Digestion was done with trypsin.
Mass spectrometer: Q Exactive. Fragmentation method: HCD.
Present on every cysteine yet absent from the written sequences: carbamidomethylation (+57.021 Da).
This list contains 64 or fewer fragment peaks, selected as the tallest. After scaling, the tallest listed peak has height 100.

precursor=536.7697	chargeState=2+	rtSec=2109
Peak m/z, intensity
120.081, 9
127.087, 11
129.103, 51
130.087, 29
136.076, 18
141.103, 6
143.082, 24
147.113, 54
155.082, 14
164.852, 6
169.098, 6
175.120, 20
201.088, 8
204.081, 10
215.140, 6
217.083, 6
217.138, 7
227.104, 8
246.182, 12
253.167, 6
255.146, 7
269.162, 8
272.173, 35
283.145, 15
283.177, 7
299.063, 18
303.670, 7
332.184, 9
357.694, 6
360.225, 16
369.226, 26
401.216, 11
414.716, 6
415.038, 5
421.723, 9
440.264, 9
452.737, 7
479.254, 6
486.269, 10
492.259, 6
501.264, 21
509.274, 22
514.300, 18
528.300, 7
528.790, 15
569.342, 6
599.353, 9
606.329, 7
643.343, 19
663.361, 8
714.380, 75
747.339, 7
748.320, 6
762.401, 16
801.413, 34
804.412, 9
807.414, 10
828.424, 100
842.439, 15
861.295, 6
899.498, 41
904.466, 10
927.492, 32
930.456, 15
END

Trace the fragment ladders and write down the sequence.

A precursor at m/z 536.7697 with charge 2+ means a neutral mass of 1071.525 Da.

y series | from C-terminus | start H2O + H+ (19.018):
y1 175.120: +156.102 = R
y2 272.173: +97.053 = P
y3 401.216: +129.043 = E
y4 514.300: +113.084 = L/I
y5 643.343: +129.043 = E
y6 714.380: +71.037 = A
y7 801.413: +87.033 = S
y8 930.456: +129.043 = E
Going from the last y ion to the whole peptide (MH+): 142.08 = maybe A + A

Together the steps give <142.08>ESAELEPR, with each open stretch written as its mass. Read L as L or I.

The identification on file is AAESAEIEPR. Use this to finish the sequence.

Gap 142.08 -> AA (142.074)
Peptide mass: 1071.520 Da (calculated).

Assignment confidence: very strong
Marked peaks: b2 143.082, y1 175.120, y2-NH3 255.146, y2 272.173, y6 2+ 357.694, y3 401.216, y4 514.300, y5 643.343, y6 714.380, y7 801.413, y8 930.456